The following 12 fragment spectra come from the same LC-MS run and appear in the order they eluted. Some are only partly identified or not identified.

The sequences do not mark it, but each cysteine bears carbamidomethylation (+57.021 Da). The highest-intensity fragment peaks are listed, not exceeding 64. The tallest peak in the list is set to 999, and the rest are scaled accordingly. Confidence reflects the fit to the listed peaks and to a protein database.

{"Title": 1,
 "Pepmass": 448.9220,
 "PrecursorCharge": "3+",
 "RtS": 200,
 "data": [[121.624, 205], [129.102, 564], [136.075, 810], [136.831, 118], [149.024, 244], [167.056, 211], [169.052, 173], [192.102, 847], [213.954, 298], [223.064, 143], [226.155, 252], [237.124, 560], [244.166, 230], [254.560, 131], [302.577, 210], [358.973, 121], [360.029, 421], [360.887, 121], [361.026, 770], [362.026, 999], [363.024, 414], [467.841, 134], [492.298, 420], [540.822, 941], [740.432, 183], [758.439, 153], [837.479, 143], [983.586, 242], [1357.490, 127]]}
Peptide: YTPPKKEEKPK
Certainty: strong
Precursor mass error: -0.5 ppm
Fragment annotation: y2 at 244.166, y6 at 758.439, y8 at 983.586, y8++ at 492.298, y9++ at 540.822, y9+++ at 360.887, y1-H2O at 129.102, y2-H2O at 226.155, y6-H2O at 740.432, a2 at 237.124, immonium Y at 136.075

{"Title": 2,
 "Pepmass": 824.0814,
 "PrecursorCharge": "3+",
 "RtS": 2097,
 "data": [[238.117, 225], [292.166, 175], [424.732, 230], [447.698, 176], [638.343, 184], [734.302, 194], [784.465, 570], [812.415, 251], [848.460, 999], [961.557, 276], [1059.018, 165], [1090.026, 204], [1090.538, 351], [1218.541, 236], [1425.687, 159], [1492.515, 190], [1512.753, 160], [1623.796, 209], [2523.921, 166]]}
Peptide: YKPSASAAAGPTYEDIPLTSM[Oxidation]RK
Certainty: weak
Fragment annotation: y7 at 848.460, y7++ at 424.732, y8 at 961.557, y14 at 1623.796, y14++ at 812.415, y21++ at 1090.026, b2 at 292.166, y7-CH4SO at 784.465, y21++ isotope at 1090.538

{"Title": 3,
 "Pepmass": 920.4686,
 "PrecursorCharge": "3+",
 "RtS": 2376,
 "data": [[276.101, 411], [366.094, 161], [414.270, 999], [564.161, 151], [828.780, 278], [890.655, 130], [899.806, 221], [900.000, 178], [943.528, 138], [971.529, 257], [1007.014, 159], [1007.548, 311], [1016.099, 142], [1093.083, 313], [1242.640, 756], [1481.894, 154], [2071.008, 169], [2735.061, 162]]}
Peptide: GAM[Oxidation]PSDTAAGSSSAAGLVDKGKEAAVPLGK
Certainty: weak
Fragment annotation: y4 at 414.270, y15 at 1481.894, y21++ at 971.529, y24++ at 1093.083, y27++ at 1242.640, b3 at 276.101

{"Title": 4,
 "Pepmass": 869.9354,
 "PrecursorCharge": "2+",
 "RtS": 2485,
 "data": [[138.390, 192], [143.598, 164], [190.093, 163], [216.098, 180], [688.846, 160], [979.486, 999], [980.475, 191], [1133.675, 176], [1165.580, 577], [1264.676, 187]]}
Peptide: TGGASTVSVPQESSLYR
Certainty: strong
Precursor mass error: +1.7 ppm
Fragment annotation: y8 at 979.486, y10 at 1165.580, y11 at 1264.676, b3 at 216.098

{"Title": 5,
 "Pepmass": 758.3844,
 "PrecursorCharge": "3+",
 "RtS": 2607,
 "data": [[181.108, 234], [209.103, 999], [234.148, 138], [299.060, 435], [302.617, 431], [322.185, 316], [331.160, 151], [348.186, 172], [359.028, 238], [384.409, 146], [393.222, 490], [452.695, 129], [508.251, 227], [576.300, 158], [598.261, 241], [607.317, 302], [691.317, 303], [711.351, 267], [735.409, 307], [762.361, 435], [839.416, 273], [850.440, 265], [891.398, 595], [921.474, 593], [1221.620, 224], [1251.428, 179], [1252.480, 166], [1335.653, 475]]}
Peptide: AHLM[Oxidation]EIQVNGGSVADKVDFAR
Certainty: very strong
Precursor mass error: +1.9 ppm
Fragment annotation: y3 at 393.222, y4 at 508.251, y5 at 607.317, y6 at 735.409, y7 at 850.440, y8 at 921.474, y12 at 1221.620, y13 at 1335.653, b2 at 209.103, b3 at 322.185, b5 at 598.261, b6 at 711.351, b7 at 839.416, a2 at 181.108

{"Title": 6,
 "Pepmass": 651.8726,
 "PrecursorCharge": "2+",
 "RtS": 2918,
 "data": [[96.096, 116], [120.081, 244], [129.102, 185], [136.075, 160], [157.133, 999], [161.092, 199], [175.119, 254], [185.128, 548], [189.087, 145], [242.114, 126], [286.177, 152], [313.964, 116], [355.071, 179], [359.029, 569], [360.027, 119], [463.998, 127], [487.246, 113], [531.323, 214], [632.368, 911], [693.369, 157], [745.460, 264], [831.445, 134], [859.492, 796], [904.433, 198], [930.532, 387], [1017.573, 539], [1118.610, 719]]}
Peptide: AITSANITSLGVR
Certainty: very strong
Precursor mass error: +0.3 ppm
Fragment annotation: y1 at 175.119, y5 at 531.323, y6 at 632.368, y7 at 745.460, y8 at 859.492, y9 at 930.532, y10 at 1017.573, y11 at 1118.610, b2 at 185.128, b3 at 286.177, a2 at 157.133, internal TS-CO at 161.092, internal TS at 189.087

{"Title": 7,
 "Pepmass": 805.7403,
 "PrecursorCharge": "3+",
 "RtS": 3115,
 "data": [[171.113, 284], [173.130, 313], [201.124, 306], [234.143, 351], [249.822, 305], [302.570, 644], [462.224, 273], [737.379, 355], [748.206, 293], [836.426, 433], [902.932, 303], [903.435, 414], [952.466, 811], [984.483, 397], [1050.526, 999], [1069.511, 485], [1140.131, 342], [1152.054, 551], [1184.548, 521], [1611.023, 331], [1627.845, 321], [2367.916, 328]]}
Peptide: ISDPVVSYRETVSGTSSMTALSK
Certainty: strong
Precursor mass error: -0.3 ppm
Fragment annotation: y2 at 234.143, y7 at 737.379, y11 at 1069.511, y17++ at 902.932, y18++ at 952.466, y20++ at 1050.526, b2 at 201.124, a2 at 173.130, y17++ isotope at 903.435

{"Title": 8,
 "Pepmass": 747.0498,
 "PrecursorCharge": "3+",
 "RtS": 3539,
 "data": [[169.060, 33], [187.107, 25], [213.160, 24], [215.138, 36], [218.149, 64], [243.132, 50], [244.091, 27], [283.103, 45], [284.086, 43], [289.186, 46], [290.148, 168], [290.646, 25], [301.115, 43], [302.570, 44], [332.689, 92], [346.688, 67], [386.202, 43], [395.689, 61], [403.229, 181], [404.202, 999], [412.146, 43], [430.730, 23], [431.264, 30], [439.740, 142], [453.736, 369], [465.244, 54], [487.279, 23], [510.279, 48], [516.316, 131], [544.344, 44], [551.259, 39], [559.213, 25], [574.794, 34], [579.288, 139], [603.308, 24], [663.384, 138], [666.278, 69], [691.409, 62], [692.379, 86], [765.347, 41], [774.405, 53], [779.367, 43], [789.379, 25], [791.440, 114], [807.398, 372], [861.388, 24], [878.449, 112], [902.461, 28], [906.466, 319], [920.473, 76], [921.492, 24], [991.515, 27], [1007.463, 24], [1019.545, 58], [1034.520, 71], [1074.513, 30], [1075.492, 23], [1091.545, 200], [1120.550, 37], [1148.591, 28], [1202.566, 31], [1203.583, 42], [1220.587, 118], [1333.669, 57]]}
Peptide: YTWKEVNLPVSVM[Oxidation]CIDIR
Certainty: weak
Fragment annotation: y3 at 403.229, y4 at 516.316, y10++ at 603.308, b4 at 579.288, b4++ at 290.148, b6 at 807.398, b6++ at 404.202, b8 at 1034.520, y3-NH3 at 386.202, b6-H2O at 789.379, b6-NH3++ at 395.689

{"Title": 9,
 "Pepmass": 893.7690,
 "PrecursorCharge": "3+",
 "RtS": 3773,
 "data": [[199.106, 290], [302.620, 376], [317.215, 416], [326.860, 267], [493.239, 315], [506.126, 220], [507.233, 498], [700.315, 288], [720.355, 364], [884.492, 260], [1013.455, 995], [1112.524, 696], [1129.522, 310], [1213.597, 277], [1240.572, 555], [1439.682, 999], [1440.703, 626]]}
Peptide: VCGFVHGANAVQPEDGTFAEYIVAK
Certainty: strong
Precursor mass error: +2.0 ppm
Fragment annotation: y3 at 317.215, y11 at 1213.597, y13 at 1439.682, y13++ at 720.355, b6 at 700.315, b10 at 1013.455, b10++ at 507.233, b11 at 1112.524, b12 at 1240.572

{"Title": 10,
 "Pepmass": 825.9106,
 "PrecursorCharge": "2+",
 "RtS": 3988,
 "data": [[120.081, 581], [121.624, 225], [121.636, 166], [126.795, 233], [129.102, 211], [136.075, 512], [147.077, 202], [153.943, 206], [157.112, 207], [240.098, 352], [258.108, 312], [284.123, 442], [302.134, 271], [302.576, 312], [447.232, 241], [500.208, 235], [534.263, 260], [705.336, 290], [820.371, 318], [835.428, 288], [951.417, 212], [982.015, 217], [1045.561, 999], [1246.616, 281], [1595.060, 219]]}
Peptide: EQFNSPITSLSGGWK
Certainty: strong
Precursor mass error: +1.0 ppm
Fragment annotation: y4 at 447.232, y5 at 534.263, y8 at 835.428, y10 at 1045.561, b2 at 258.108, y1-H2O at 129.102, b2-H2O at 240.098, immonium F at 120.081

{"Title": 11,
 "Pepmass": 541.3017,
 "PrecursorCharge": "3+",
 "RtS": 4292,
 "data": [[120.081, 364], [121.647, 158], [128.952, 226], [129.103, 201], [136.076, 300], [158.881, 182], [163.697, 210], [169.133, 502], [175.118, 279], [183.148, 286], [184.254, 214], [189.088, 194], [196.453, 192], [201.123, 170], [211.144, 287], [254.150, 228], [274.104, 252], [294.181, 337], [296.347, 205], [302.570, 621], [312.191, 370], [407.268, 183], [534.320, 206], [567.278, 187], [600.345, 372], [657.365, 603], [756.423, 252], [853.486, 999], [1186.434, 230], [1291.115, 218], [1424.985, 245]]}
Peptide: DTGAPITIPVGPGTLGR
Certainty: strong
Precursor mass error: -0.2 ppm
Fragment annotation: y1 at 175.118, y6 at 600.345, y7 at 657.365, y8 at 756.423, y9 at 853.486, y11++ at 534.320, b3 at 274.104, a2 at 189.088, internal PVG at 254.150, internal PIT-H2O at 294.181, internal PIT at 312.191

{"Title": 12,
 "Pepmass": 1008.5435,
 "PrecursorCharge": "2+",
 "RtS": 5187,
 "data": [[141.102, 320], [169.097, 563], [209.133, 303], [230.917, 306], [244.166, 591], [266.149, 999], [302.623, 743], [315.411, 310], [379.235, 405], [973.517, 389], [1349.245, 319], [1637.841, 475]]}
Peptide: APPLPFTIADVYLM[Oxidation]NIPK
Certainty: weak
Fragment annotation: y2 at 244.166, y14 at 1637.841, b2 at 169.097, b3 at 266.149, b4 at 379.235, a2 at 141.102

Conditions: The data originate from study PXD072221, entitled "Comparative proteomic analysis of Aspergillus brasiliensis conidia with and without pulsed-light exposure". Sampled organism(s): Aspergillus brasiliensis CBS 101740. Sample details: strain: CBS 101740; material: conidia; treatment: pulsed light; dose: 1.24 J/cm2. The digestion used trypsin. Instrument | Q Exactive HF.